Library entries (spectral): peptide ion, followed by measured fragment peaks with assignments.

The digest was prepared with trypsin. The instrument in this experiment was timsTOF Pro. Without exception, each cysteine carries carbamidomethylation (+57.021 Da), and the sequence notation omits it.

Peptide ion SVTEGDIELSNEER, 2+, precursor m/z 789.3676
231.094|0.071
244.091|0.062
270.140|0.040
270.148|0.029
288.152|0.033 [b3+]
298.136|0.035
343.156|0.029
345.084|0.029
378.179|0.103
399.185|0.058 [b4-H2O+]
403.146|0.105 [internal-TEGD]
403.157|0.032
404.121|0.032
417.199|0.034 [b4+]
433.201|0.083 [y3+]
458.166|0.047
472.203|0.038
488.236|0.048
507.218|0.056
516.228|0.043
517.168|0.031
535.187|0.076
547.245|0.104 [y4+]
553.224|0.028
559.258|0.040
565.218|0.037
569.201|0.028
587.270|0.032
589.243|0.158 [b6+]
604.237|0.059
604.273|1.000
616.194|0.055
620.276|0.043
632.230|0.082
634.276|0.403 [y5+]
645.273|0.125
646.246|0.030
670.266|0.031
674.331|0.034 [a7+]
687.322|0.048
702.323|0.058 [b7+]
717.355|0.186
720.328|0.037
724.312|0.067
740.339|0.038
744.239|0.044
747.331|0.031
747.361|0.275 [y6+]
761.261|0.050
771.858|0.031
772.356|0.035
772.754|0.035
772.773|0.035
779.820|0.054
780.319|0.129
781.344|0.041
791.342|0.041
791.375|0.082
797.337|0.030
816.330|0.028
818.406|0.180
827.293|0.033
830.366|0.097
835.360|0.145
844.307|0.087
861.321|0.175
876.403|0.623 [y7+]
876.435|0.044
908.432|0.031
912.377|0.042
929.388|0.031
934.421|0.087
947.444|0.169
957.399|0.091
974.400|0.056
975.409|0.084
977.427|0.030
989.484|0.349 [y8+]
1047.519|0.051
1104.515|0.137 [y9+]
1107.478|0.214
1161.534|0.373 [y10+]
1209.407|0.048
1236.515|0.060
1290.570|0.044
1290.574|0.119 [y11+]
1332.543|0.068
1350.562|0.042
1350.567|0.047
1351.567|0.059
1373.615|0.128 [y12-H2O+]
1375.407|0.045
1391.628|0.672 [y12+]
1449.628|0.053
1492.578|0.045
1495.709|0.200
1559.714|0.275
1562.525|0.138
1576.624|0.182
1580.559|0.131
Match confidence: 0.99